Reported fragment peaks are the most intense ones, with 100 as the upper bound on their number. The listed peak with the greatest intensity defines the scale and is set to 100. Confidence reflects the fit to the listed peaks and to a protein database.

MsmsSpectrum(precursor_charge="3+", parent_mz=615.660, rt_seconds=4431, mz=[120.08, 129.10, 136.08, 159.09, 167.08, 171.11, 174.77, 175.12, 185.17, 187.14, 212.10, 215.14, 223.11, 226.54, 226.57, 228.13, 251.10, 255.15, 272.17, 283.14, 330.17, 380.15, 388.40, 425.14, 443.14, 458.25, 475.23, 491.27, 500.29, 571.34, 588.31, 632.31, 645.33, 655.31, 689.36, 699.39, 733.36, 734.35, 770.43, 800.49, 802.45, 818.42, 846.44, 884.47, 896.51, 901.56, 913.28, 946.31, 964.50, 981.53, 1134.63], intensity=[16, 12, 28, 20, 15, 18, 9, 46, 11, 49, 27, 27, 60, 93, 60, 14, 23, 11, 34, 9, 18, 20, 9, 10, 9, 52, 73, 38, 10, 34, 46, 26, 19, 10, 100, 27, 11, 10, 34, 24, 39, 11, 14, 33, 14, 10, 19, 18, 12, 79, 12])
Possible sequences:
- IGGTTYGLTPNAQIWPR | 0.99
PTMs: none | Elemental formula: C84H129N23O24 | Monoisotopic mass: 1843.9581 Da | Intensity explained: 37% | Measured neutral mass: 1843.958 Da | Order not shown by the fragments: I1-G2, T4-T9
Peak labels: 136.08 = imm. Y; 159.09 = imm. W; 171.11 = b2; 175.12 = y1; 228.13 = b3; 255.15 = y2-NH3; 272.17 = y2; 283.14 = internal PNA; 458.25 = y3; 491.27 = y8(2+); 571.34 = y4; 632.31 = b7-H2O; 699.39 = y5; 770.43 = y6; 846.44 = b9-H2O; 884.47 = y7; 964.50 = y8-NH3; 981.53 = y8

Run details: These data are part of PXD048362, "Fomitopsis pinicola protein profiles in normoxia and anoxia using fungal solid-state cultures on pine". This sample is of Fomitopsis pinicola origin. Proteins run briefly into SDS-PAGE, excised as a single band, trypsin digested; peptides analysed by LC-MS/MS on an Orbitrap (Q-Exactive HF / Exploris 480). enzyme=trypsin. MS/MS acquired on Orbitrap Exploris 480.